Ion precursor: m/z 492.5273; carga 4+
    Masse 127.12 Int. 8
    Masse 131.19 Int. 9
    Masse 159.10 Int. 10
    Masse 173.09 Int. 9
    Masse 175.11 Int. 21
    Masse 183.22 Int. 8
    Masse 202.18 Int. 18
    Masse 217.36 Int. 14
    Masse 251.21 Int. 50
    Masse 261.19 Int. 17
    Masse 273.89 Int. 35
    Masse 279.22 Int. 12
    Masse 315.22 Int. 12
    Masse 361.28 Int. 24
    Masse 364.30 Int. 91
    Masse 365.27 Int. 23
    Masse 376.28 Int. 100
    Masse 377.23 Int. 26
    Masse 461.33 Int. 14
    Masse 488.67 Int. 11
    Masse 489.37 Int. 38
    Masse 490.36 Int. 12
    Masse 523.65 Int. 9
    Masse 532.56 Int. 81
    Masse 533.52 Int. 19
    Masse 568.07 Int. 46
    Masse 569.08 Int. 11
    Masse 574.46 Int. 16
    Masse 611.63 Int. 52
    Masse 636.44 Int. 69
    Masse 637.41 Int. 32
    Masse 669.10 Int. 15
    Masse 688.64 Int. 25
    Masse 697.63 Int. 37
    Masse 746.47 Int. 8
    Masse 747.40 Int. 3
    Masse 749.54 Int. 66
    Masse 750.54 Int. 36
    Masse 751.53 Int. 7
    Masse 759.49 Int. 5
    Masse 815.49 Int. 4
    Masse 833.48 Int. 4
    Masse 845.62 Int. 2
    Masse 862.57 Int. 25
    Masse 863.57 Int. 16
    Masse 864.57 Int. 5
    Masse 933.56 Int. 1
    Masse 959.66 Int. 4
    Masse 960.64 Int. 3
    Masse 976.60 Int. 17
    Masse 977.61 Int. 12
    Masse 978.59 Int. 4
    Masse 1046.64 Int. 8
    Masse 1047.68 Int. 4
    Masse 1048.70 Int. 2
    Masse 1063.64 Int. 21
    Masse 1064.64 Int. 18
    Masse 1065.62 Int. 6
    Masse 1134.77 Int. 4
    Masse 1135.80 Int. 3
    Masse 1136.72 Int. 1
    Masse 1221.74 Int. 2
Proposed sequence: LHLPIGDSASNLLFKWR, 0.99
Chemical formula: C92H143N25O23
Calculated mass: 1966.0789 Da
Mass error: +0.6 ppm
Bonds covered: 15 of 16
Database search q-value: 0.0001
Protein match: CTP synthase 2 (CTPS2, Q9NRF8)
Organism: Homo sapiens
Order taken from the database: L1-H2
Interpreted peaks: 159.10 is imm. W, 175.11 is y1, 251.21 is b2, 361.28 is y2, 364.30 is b3, 365.27 is b3 M+1, 461.33 is b4, 489.37 is y3, 490.36 is y3 M+1, 532.56 is y8(2+), 568.07 is y9(2+), 574.46 is b5, 611.63 is y10(2+), 636.44 is y4, 637.41 is y4 M+1, 669.10 is y11(2+), 688.64 is y12-18(2+), 697.63 is y12(2+), 746.47 is b7, 747.40 is b7 M+1, 749.54 is y5, 750.54 is y5 M+1, 815.49 is b8-18, 833.48 is b8, 862.57 is y6, 863.57 is y6 M+1, 959.66 is y7-17, 976.60 is y7, 977.61 is y7 M+1, 1046.64 is y8-17, 1047.68 is y8-17 M+1, 1063.64 is y8, 1064.64 is y8 M+1, 1134.77 is y9, 1135.80 is y9 M+1, 1221.74 is y10

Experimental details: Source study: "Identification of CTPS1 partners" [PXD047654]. The biological source of the sample is Homo sapiens. The sample: strain: HEK293T; material: cells; extract: GFP-Trap immunoprecipitate, on-bead tryptic digest. Proteins were subjected to digestion with trypsin. For these measurements the instrument was Orbitrap Fusion and fragmentation was done by HCD. Fragment masses are of low resolution, good to about 0.5 m/z.